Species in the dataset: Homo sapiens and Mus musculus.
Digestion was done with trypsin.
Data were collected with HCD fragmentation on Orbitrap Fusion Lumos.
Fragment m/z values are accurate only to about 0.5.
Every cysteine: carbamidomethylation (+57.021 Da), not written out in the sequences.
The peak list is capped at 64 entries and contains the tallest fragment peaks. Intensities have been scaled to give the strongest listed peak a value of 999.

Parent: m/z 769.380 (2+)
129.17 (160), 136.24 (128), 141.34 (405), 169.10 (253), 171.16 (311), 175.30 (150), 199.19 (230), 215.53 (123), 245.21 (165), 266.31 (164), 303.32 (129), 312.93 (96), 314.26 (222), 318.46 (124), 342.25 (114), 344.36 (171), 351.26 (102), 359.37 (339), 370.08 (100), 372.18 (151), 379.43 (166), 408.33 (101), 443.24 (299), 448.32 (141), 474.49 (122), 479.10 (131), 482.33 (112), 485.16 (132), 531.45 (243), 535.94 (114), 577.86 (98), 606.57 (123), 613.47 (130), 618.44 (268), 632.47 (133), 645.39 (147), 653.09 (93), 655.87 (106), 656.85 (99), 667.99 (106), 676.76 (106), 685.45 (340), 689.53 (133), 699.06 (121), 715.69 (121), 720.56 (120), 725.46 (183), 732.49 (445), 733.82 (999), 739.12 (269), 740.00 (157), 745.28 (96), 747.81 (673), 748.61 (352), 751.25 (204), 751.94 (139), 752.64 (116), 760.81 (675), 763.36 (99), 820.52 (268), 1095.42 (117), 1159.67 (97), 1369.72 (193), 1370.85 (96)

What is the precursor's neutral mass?
1536.745 Da = 2 × (m/z − 1.00728).

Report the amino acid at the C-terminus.
That is arginine (R).

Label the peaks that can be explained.
y1 +R at 175.30; y2 +Q at 303.32; y3 +K[+43.0058] at 474.49; y4 +G at 531.45; y5 +S at 618.44; y6 +N at 732.49; b2 +VV at 199.19; b3 +D at 314.26; b4 +E at 443.24; a2 at 171.16; precursor-H2O++ at 760.81; Y immonium at 136.24

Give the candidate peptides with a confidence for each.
{"VVDEYSLNSGK[+43.0058]QR": "very likely"}

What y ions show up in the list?
y1, y2, y3, y4, y5 and y6.

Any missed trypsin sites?
None present.

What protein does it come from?
Hexokinase-1 (Hk1, P17710, Mus musculus), residues 784 to 796.